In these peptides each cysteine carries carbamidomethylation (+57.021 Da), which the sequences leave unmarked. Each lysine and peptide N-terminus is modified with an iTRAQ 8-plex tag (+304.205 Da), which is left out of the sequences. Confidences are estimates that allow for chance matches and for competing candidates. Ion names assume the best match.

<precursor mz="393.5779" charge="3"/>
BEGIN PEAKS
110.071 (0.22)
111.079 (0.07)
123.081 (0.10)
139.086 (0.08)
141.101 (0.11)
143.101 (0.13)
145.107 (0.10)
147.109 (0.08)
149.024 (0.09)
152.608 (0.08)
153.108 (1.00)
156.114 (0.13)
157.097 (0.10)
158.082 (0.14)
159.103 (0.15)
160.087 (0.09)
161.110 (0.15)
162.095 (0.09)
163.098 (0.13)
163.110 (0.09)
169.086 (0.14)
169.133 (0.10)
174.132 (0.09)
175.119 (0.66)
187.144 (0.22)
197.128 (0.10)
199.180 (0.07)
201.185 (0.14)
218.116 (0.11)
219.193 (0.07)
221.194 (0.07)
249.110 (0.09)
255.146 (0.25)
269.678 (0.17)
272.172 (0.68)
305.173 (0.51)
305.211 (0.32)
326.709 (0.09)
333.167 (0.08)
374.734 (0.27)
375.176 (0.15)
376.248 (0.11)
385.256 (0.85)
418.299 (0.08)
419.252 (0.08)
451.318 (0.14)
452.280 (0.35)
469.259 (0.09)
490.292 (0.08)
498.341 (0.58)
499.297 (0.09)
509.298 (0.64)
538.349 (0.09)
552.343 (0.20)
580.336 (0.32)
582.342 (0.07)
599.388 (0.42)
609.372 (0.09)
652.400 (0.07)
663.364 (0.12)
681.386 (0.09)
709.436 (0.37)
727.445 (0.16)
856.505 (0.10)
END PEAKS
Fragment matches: 175.119 y1 +R, 272.172 y2 +P, 385.256 y3 +I, 498.341 y4 +I, 599.388 y5 +T, 727.445 y7 +GA, 452.280 b1 +F, 509.298 b2 +G, 580.336 b3 +A, 681.386 b4 +T, 255.146 y2-NH3, 326.709 y6-H2O 2+, 709.436 y7-H2O, 552.343 a3, 305.211 tag ion
Possible sequences:
* FGATIIPR, firm, 99%
Modified residues: only the fixed ones
Elemental formula: C48[13C]7H91N14[15N]O13
Protein's organism: Phaeodactylum tricornutum
Order not shown by the fragments: none

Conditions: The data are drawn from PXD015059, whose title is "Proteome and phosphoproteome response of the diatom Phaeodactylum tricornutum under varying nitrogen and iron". organism=Phaeodactylum tricornutum. Recorded for this sample: material: cells. Protease: trypsin. Data were collected on LTQ Orbitrap Velos.